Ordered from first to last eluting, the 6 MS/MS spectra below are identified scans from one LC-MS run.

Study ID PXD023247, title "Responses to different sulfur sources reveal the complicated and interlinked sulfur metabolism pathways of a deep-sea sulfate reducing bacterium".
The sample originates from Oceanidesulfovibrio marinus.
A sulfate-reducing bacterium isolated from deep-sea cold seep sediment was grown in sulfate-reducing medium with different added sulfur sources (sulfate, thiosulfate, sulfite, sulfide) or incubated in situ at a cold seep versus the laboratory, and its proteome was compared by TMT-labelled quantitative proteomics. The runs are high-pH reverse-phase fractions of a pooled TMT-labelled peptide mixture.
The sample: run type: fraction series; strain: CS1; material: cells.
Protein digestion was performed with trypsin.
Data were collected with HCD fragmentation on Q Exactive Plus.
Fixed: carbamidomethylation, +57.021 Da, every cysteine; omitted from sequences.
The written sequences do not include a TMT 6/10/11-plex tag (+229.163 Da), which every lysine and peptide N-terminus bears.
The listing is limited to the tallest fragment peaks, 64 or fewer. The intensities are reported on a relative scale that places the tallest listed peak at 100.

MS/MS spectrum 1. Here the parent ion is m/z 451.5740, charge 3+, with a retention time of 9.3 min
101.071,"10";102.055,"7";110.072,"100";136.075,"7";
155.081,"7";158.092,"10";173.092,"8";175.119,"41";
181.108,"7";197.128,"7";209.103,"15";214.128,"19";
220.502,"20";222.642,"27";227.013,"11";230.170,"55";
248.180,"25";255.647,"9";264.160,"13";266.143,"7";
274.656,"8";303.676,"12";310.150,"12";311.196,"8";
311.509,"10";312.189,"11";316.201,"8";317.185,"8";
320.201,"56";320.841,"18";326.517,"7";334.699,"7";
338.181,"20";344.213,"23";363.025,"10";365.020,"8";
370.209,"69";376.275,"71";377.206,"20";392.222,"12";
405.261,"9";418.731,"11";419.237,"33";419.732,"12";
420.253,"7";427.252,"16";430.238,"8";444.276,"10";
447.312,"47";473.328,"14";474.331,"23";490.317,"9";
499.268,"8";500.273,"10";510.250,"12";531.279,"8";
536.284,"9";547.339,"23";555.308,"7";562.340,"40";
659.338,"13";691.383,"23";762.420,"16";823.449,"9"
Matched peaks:
101.071 immonium Q
230.170 whole tag
376.275 y1
377.206 b1
430.238 p-CH4SO+++
490.317 y2
531.279 b3
547.339 y3
659.338 b4
First choice: M(ox)PGQM(ox)GNK
Confidence: strong, 90%

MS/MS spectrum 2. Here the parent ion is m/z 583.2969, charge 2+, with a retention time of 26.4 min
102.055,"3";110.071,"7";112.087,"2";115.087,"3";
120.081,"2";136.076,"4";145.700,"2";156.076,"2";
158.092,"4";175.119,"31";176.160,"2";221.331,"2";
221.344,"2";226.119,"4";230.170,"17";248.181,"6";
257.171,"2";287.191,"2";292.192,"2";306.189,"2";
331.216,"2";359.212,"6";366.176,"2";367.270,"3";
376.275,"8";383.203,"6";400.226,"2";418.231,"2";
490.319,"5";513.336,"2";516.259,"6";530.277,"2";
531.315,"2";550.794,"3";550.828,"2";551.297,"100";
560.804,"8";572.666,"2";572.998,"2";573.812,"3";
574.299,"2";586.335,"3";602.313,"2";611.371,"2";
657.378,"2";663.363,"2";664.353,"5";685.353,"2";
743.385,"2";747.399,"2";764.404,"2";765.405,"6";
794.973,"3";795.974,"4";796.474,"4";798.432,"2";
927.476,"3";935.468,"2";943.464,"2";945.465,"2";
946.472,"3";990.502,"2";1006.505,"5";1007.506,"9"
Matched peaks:
102.055 immonium E
112.087 immonium R-NH3
158.092 y1-NH3
175.119 y1
230.170 whole tag
331.216 a1
359.212 b1
400.226 y3-NH3
551.297 p-CH4SO++
574.299 p-H2O++
602.313 b3
685.353 b4-CH4SO
743.385 y6-CH4SO
798.432 b5-CH4SO
927.476 b6-CH4SO
First choice: EWGM(ox)LER
Confidence: strong, 90%

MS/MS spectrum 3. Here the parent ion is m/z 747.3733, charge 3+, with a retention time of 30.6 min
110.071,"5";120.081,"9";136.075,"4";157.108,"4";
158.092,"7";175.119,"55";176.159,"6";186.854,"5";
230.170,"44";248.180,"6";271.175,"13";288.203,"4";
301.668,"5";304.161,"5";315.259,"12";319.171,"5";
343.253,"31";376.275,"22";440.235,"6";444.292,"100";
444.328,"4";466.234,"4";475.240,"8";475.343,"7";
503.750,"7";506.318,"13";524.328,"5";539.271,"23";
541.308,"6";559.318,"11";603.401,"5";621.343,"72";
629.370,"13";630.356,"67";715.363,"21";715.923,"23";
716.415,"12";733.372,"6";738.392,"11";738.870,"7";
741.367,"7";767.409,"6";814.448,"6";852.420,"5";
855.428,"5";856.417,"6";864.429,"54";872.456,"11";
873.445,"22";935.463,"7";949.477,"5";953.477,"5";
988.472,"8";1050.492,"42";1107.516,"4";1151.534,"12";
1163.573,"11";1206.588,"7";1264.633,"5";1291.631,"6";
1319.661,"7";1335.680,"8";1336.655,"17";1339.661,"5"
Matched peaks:
110.071 immonium H
120.081 immonium F
157.108 y1-H2O
158.092 y1-NH3
175.119 y1
230.170 whole tag
440.235 y4
475.240 y9++
503.750 y10++
539.271 y11++
715.363 y7
741.367 p-H2O+++
814.448 b6
852.420 y8
856.417 b15-H2O++
949.477 y9
1163.573 b9
1291.631 b11
First choice: GLGEEVSFDAGPHGFAHAGR
Confidence: strong, 90%
Probably co-isolated: LYDQDANGVLR (2+), giving y2 288.203, y4 444.292, b2 506.318, b3 621.343, y6 629.370, b5 864.429, y8 872.456, b6 935.463

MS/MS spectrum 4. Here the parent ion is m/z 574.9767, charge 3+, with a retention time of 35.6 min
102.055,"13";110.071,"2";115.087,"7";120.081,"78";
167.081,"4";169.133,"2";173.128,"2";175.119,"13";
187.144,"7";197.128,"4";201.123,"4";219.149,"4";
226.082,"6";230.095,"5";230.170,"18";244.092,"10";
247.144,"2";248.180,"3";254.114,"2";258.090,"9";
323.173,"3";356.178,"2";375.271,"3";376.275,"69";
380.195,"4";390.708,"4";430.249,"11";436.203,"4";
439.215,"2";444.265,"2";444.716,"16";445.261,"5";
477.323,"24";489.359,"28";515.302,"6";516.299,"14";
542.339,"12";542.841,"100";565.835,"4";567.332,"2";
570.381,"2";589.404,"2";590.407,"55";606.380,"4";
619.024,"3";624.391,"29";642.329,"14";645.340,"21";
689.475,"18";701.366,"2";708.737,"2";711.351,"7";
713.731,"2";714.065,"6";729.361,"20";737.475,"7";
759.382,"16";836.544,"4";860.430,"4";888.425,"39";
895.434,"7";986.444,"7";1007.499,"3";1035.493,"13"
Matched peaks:
102.055 immonium E
120.081 immonium F
230.170 whole tag
376.275 y1
430.249 b2
477.323 y2
606.380 y3-H2O
624.391 y3
642.329 b4
701.366 a5
711.351 b5-H2O
729.361 b5
737.475 y4
986.444 b7
First choice: AEPDSPCIFTK
Confidence: very strong, 99%
Probably co-isolated: TNAENEFVTIK (3+), giving b2 445.261, y2 489.359, b3 516.299, y3 590.407, b4 645.340, y4 689.475, b5 759.382, y5 836.544, b6 888.425, b7 1035.493

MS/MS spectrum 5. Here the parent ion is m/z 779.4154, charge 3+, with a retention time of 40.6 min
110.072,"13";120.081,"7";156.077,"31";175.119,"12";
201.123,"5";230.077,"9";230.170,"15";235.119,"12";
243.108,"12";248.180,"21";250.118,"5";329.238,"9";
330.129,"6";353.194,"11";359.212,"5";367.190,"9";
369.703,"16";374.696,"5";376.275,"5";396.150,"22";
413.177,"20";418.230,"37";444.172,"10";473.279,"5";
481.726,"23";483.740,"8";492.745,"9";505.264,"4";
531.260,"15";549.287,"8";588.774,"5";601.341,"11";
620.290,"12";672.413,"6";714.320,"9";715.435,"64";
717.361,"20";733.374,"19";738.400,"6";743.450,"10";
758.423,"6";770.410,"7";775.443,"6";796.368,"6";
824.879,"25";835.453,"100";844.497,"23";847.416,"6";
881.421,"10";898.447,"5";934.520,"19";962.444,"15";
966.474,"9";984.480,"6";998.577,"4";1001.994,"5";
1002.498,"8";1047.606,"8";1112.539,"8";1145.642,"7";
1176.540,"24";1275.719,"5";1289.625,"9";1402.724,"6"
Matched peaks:
110.072 immonium H
175.119 y1
230.170 whole tag
330.129 DVD internal
369.703 y6++
418.230 y7++
444.172 NDVD internal
473.279 y4
505.264 b3
601.341 y5
620.290 b4
733.374 b5
738.400 y6
835.453 y7
847.416 b6
898.447 b7-CH4SO
934.520 y8
962.444 b7
1047.606 y9
1112.539 b9-CH4SO
1176.540 b9
1275.719 y11
1289.625 b10
First choice: AGM(ox)DINDVDLLVPHQANLR
Confidence: very strong, 99%

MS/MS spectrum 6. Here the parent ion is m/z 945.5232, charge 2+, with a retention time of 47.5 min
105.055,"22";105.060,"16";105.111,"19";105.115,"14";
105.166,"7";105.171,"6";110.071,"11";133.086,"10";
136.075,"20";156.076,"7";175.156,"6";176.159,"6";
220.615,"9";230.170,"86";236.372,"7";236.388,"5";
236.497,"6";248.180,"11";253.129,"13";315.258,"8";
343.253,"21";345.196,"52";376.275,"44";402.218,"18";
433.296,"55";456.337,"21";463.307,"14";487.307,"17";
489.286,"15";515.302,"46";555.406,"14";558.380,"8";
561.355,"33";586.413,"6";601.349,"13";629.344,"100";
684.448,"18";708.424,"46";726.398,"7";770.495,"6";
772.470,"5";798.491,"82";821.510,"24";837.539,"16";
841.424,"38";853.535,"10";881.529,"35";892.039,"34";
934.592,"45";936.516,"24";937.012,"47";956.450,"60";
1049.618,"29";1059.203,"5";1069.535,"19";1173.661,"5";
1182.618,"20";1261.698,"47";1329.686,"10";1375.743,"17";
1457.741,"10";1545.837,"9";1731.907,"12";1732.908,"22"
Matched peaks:
230.170 whole tag
345.196 b1
376.275 y1
402.218 b2
433.296 y2
487.307 a3
515.302 b3
561.355 y3
601.349 a4
629.344 b4
708.424 y4
726.398 b5
821.510 y5
841.424 b6
934.592 y6
936.516 p-H2O++
937.012 p-NH3++
956.450 b7
1049.618 y7
1069.535 b8
1182.618 b9
1261.698 y9
1329.686 b10
1375.743 y10
1457.741 b11
1545.837 y12
First choice: DGLNPDDIIFQGK
Confidence: very strong, 99%